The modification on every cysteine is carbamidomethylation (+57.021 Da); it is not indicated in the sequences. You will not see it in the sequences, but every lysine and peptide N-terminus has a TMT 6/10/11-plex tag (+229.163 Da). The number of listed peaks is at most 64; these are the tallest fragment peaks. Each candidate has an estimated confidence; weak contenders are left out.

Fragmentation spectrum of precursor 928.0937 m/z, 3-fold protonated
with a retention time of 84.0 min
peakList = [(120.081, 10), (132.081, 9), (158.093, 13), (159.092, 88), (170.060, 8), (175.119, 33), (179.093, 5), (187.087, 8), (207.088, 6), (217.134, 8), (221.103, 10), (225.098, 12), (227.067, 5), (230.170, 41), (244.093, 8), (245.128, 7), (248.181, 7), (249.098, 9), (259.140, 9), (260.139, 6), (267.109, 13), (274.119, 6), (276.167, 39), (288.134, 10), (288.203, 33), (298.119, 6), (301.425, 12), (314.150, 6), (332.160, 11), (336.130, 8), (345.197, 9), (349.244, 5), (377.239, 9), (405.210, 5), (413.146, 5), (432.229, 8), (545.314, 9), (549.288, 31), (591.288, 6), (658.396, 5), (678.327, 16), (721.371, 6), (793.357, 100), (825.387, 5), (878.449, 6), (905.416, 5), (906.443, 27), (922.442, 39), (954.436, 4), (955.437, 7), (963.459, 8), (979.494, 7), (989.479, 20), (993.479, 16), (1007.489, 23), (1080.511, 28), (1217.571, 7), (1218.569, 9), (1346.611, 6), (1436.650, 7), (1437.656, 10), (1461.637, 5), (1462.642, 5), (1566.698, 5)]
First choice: FGDEDITWQDEHSAPFSWETR (confidence 0.99)
PTMs: only the fixed ones
Formula: C122[13C]4H173N30[15N]O41
Calculated mass: 2781.2510 Da
Error: +3.0 ppm
Matched intensity: 81%
Organism: Mus musculus
Assigned peaks:
175.12: y1
276.17: y2
405.21: y3
591.29: y4
825.39: y6
922.44: y7
993.48: y8
1080.51: y9
1217.57: y10
1346.61: y11
1461.64: y12
377.24: b1
549.29: b3
678.33: b4
793.36: b5
906.44: b6
1007.49: b7
1436.65: b10
158.09: y1-NH3
259.14: y2-NH3
905.42: y7-NH3
989.48: b7-H2O
349.24: a1
878.45: a6
979.49: a7
207.09: int(HS-H2O)
217.13: int(PF-CO)
225.10: int(HS)
244.09: int(QD)
245.13: int(PF)
249.10: int(EH-H2O)
260.14: int(TW-CO)
267.11: int(EH)
274.12: int(SW)
288.13: int(TW)
314.15: int(PFS-H2O)
332.16: int(PFS)
120.08: Imm-F
159.09: Imm-W
230.17: tag ion
1218.57: y10 13C
1437.66: b10 13C
1462.64: y12 13C

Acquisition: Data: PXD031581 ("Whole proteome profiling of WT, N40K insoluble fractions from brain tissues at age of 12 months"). Sample source (organism): Mus musculus. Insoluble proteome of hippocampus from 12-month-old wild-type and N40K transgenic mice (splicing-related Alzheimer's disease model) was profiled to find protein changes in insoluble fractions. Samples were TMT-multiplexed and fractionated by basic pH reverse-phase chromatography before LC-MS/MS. Recorded for this sample: run type: fraction series; material: hippocampus; time: 12 months of age; extract: RIPA-insoluble fraction (8 M urea, 2% SDS); tmt mix: wild type and N40K transgenic; fraction: 33. Cleaved with trypsin. Precursors were fragmented using HCD; instrument: Q Exactive HF.